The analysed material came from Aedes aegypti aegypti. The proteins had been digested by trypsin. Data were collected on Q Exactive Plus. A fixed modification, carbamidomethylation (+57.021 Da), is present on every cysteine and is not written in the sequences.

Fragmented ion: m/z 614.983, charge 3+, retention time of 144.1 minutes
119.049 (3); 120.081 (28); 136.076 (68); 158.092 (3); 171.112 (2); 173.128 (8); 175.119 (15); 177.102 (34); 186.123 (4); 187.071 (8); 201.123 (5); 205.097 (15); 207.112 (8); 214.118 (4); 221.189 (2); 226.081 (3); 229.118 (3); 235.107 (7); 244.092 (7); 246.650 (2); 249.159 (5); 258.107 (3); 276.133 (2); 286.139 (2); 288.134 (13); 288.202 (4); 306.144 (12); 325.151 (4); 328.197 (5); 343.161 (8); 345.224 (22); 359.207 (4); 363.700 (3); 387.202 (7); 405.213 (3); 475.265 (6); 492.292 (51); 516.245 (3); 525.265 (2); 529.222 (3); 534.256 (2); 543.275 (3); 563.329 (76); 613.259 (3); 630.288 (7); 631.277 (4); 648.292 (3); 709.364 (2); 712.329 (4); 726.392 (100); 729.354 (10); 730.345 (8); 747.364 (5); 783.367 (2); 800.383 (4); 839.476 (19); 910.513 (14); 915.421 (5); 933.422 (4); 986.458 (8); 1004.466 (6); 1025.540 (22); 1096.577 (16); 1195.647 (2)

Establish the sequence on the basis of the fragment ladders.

The precursor ion (m/z 614.983, charge 3+) has a neutral mass of 1841.927 Da.

With water plus a proton (19.018) as the starting point, the y ladder from the C-terminus reads:
y1 175.119: +156.101 = R
y2 288.202: +113.083 = L/I
y3 345.224: +57.022 = G
y4 492.292: +147.068 = F
y5 563.329: +71.037 = A
y6 726.392: +163.063 = Y
y7 839.476: +113.084 = L/I
y8 910.513: +71.037 = A
y9 1025.540: +115.027 = D
y10 1096.577: +71.037 = A
y11 1195.647: +99.070 = V
End of the y ladder to MH+: 647.29 = an unassigned stretch

Start at 1.007 (a proton) and follow the b series from the N-terminus:
b2 205.097: +204.090 = a mass that would fit F + G
b3 306.144: +101.047 = T
b4 405.213: +99.069 = V
b5 534.256: +129.043 = E
b6 648.292: +114.036 = N
b7 747.364: +99.072 = V
b9 933.422: +186.058 = a mass that would fit A + D, or E + G
b10 1004.466: +71.044 = A

Reading, N- to C-terminus: <204.090>TVENVADALYAFGLR (unresolved stretches are given as masses). L is written for L/I.

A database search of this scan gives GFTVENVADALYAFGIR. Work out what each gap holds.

204.090 = GF (calculated 204.090)
The peptide's calculated mass is 1841.931 Da.

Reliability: 99%
Assigned peaks: 120.08: imm(F), 136.08: imm(Y), 158.09: y1-NH3, 171.11: VA internal, 173.13: TV-CO internal, 175.12: y1, 177.10: a2, 186.12: NV-CO internal, 187.07: AD internal, 201.12: TV internal, 205.10: b2, 207.11: YA-CO internal, 214.12: NV internal, 226.08: EN-H2O internal, 229.12: VE internal, 235.11: YA internal, 244.09: EN internal, 246.65: y4^2, 258.11: ADA internal, 276.13: AFG internal, 286.14: VAD internal, 288.13: b3-H2O, 288.20: y2, 306.14: b3, 325.15: VEN-H2O internal, 328.20: y3-NH3, 343.16: VEN internal, 345.22: y3, 363.70: y6^2, 387.20: b4-H2O, 405.21: b4, 475.27: y4-NH3, 492.29: y4, 516.25: b5-H2O, 534.26: b5, 563.33: y5, 630.29: b6-H2O, 631.28: b6-NH3, 648.29: b6, 709.36: y6-NH3, 726.39: y6, 729.35: b7-H2O, 730.35: b7-NH3, 747.36: b7, 839.48: y7, 910.51: y8, 915.42: b9-H2O, 933.42: b9, 986.46: b10-H2O, 1004.47: b10, 1025.54: y9, 1096.58: y10, 1195.65: y11